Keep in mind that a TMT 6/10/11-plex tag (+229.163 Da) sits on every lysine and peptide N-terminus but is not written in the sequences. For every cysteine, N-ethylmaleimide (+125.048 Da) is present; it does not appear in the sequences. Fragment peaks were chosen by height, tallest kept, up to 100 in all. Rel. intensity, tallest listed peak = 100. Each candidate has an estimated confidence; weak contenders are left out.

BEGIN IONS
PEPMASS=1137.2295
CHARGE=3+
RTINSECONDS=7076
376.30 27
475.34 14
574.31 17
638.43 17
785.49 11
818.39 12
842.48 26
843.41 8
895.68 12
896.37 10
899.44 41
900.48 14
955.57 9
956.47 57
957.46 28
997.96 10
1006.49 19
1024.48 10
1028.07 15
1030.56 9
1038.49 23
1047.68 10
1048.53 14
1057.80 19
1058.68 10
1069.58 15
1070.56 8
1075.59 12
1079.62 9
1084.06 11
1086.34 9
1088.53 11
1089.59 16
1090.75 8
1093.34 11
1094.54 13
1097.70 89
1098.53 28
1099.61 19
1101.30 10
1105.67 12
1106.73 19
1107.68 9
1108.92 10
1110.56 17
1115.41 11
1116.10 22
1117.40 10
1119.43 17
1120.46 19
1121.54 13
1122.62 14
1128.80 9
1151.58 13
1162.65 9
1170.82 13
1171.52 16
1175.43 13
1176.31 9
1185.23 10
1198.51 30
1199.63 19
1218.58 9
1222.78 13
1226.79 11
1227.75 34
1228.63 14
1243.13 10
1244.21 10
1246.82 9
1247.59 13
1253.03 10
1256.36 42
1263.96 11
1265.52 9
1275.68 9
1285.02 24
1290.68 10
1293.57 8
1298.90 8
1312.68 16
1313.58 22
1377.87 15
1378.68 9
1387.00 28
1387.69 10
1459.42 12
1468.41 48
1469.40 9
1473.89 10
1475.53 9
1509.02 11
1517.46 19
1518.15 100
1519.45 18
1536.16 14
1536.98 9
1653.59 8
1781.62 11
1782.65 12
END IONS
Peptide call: NETPFSTSEDSDLETETVELGGGFYVK
Match confidence: very strong
Modified residues: only the fixed ones | Mass error: +4.8 ppm | Intensity explained: 47% | Cleavages seen: 14 of 26 | Protein match: Gene model 561, (NCBI) (Smim26, Q3V460) | Residues: 50-76 | Observed mass: 3408.667 Da | Residues the ladder does not order: N1-T3, P4-F5, S8-E9, D10-V18
Interpreted peaks: {"y1": 376.30, "y2": 475.34, "b3": 574.31, "y3": 638.43, "y4": 785.49, "b5": 818.39, "y5": 842.48, "y5 isotope": 843.41, "y6": 899.44, "y6 isotope": 900.48, "y7": 956.47, "y7 isotope": 957.46, "b7": 1006.49, "y8": 1069.58, "y8 isotope": 1070.56, "y18 2+": 1094.54, "b18-H2O 2+": 1097.70, "b18 2+": 1106.73, "b19 2+": 1171.52, "y9": 1198.51, "y9 isotope": 1199.63, "b20 2+": 1227.75, "y21 2+": 1253.03, "b21 2+": 1256.36, "b22-H2O 2+": 1275.68, "b22 2+": 1285.02, "b23 2+": 1313.58, "b25 2+": 1468.41, "b26 2+": 1518.15}

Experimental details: Sample source (organism): Mus musculus. Protease: trypsin. Data were collected with CID fragmentation on LTQ Orbitrap Velos. MS2 resolution: low (0.5 m/z tolerance).